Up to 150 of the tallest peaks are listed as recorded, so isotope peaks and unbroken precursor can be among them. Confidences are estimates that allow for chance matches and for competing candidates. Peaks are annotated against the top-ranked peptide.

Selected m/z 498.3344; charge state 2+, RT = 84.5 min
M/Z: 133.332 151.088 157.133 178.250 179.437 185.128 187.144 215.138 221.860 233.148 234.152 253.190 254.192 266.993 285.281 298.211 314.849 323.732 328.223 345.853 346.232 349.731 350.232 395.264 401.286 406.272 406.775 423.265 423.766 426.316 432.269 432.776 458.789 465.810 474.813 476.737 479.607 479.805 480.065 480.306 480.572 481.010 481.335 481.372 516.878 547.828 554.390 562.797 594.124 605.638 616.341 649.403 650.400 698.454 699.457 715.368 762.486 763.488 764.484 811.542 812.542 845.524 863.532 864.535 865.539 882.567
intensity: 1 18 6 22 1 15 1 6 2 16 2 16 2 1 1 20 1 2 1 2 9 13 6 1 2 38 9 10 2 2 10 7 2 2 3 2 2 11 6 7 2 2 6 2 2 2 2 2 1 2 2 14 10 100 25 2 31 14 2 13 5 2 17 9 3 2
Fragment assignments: 157.133 (a2), 185.128 (b2), 298.211 (b3), 349.731 (y6++), 350.232 (y6++ isotope), 395.264 (b4), 401.286 (y3), 406.272 (y7++), 406.775 (y7++ isotope), 698.454 (y6), 699.457 (y6 isotope), 811.542 (y7), 812.542 (y7 isotope), 882.567 (y8)
Top hit: IALPSLRIL
Reliability: confident, 99%
PTMs: none; Formula: C47H86N12O11; Precursor mass error: +0.3 ppm; Explained intensity: 46%; Backbone bonds with an ion: 5 of 8; Source protein: Cytochrome c oxidase subunit 2 (MT-CO2, P00403)

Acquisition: Sample species: Homo sapiens. Sample conditions: material: CD34-enriched hematopoietic progenitor cells from mobilized blood; clinical group: benign (no hematological malignancy); extract: HLA class I peptides (W6/32 immunoaffinity); method: nano-LC-MS/MS, Orbitrap Fusion Lumos, CID, positive. The spectra come from peptides that were not subjected to protease digestion. The fragmentation method was CID.